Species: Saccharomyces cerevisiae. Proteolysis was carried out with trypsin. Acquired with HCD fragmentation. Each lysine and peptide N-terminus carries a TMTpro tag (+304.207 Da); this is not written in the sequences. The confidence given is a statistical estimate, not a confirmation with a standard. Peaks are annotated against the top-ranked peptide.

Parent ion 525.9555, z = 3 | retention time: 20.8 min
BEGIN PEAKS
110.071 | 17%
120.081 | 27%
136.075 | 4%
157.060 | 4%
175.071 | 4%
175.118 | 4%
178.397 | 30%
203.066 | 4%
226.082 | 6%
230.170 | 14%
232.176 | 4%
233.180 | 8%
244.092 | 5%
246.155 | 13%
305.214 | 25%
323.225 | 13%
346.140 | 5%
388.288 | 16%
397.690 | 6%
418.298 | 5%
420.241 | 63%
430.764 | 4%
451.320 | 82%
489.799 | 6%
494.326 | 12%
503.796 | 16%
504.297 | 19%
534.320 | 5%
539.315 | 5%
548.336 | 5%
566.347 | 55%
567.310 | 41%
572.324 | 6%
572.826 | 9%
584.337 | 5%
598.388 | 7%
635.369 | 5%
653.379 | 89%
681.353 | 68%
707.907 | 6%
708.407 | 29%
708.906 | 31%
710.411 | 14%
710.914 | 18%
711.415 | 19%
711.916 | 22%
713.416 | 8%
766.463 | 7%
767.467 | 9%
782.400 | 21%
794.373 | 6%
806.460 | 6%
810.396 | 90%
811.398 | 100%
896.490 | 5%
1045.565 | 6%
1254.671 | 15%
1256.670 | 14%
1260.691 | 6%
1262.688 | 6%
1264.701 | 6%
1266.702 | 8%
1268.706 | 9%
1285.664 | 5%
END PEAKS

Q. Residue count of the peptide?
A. It has 8 residues.

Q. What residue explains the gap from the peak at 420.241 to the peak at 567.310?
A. The gap equals 147.069 and corresponds to phenylalanine (F), which has a residue mass of 147.068.

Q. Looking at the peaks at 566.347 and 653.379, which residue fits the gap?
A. The separation is 87.032, consistent with serine (S) at residue mass 87.032.

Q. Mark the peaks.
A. 451.320 is y1 | 566.347 is y2 | 653.379 is y3 | 766.463 is y4 | 420.241 is b1 | 567.310 is b2 | 681.353 is b3 | 810.396 is b4 | 548.336 is y2-H2O | 635.369 is y3-H2O | 539.315 is a2 | 782.400 is a4 | 175.071 is internal SD-CO | 203.066 is internal SD | 226.082 is internal NE-H2O | 244.092 is internal NE | 120.081 is imm F | 305.214 is intact tag

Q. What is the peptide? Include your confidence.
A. DFNELSDK (confident)

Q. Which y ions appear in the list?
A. y1, y2, y3 and y4.